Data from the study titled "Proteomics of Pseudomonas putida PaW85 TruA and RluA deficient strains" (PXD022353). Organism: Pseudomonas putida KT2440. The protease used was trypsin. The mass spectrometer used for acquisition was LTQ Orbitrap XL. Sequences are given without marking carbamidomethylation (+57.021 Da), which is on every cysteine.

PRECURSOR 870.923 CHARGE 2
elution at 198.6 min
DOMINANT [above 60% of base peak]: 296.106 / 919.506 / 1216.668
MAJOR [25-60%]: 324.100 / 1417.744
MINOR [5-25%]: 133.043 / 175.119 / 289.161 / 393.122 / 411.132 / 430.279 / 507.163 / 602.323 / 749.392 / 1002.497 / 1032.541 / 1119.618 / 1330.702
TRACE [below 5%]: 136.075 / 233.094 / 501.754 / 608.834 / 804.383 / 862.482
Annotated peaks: {"1216.668": "y12", "296.106": "a2", "919.506": "y9", "324.100": "b2", "1417.744": "y14", "749.392": "y7", "411.132": "b3", "430.279": "y4", "1330.702": "y13", "1119.618": "y11", "602.323": "y6", "507.163": "b4-H2O", "393.122": "b3-H2O", "133.043": "a1", "175.119": "y1", "136.075": "imm(Y)", "608.834": "y12²⁺", "862.482": "y8"}
Possible sequences:
* CYSNPSLGLFGDLAAR - secure, 99%
PTMs: only the fixed ones
Molecular formula: C76H117N21O24S
Bond coverage: 10 of 15
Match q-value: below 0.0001
Source protein: Beta-lactamase (ampC, Q88IX3)
Location: 169-184
Observed mass: 1739.831 Da
Order not fixed by the main ion series: C1-Y2, S6-L7, G11-D12, L13-A15